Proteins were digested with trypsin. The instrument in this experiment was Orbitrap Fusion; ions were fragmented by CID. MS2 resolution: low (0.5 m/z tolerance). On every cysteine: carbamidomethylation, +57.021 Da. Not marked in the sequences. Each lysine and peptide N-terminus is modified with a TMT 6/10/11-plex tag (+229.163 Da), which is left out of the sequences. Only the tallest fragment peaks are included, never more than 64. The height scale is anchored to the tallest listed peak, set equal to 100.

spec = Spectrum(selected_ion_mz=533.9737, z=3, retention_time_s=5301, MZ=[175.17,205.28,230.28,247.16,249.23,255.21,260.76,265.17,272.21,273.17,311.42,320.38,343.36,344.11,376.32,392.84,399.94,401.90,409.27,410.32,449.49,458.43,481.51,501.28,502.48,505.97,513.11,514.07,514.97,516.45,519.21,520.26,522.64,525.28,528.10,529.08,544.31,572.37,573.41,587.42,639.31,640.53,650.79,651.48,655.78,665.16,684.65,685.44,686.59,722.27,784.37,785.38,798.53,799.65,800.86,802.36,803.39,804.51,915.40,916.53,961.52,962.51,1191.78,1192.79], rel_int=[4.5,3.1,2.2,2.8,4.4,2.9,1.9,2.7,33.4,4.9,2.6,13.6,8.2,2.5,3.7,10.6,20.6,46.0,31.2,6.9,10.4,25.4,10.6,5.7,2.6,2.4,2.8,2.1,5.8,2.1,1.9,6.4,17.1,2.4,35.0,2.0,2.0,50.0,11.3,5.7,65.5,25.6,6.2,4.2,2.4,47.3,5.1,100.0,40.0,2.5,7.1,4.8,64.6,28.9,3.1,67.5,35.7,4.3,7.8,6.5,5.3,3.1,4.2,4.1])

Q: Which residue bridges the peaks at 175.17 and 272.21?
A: The gap comes to 97.04. The residue that fits is proline (P), residue mass 97.05.

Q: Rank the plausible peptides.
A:
- TLGALLYTEHPR, probability 0.99

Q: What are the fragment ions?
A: [(175.17, "y1"), (205.28, "y3²⁺"), (255.21, "y2-NH3"), (272.21, "y2"), (320.38, "y5²⁺"), (343.36, "b5²⁺"), (392.84, "y6-H2O²⁺"), (399.94, "b6²⁺"), (401.90, "y6²⁺"), (409.27, "y3"), (410.32, "y3 isotope"), (449.49, "y7-H2O²⁺"), (458.43, "y7²⁺"), (481.51, "b7²⁺"), (501.28, "b3"), (502.48, "b3 isotope"), (514.97, "y8²⁺"), (520.26, "y4-H2O"), (528.10, "precursor-H2O³⁺"), (572.37, "b4"), (573.41, "b4 isotope"), (587.42, "b9-H2O²⁺"), (639.31, "y5"), (665.16, "b10²⁺"), (685.44, "b5"), (686.59, "b5 isotope"), (784.37, "y6-H2O"), (798.53, "b6"), (799.65, "b6 isotope"), (802.36, "y6"), (803.39, "y6 isotope"), (915.40, "y7"), (961.52, "b7"), (962.51, "b7 isotope"), (1191.78, "b9")]

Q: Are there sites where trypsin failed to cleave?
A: No site was missed.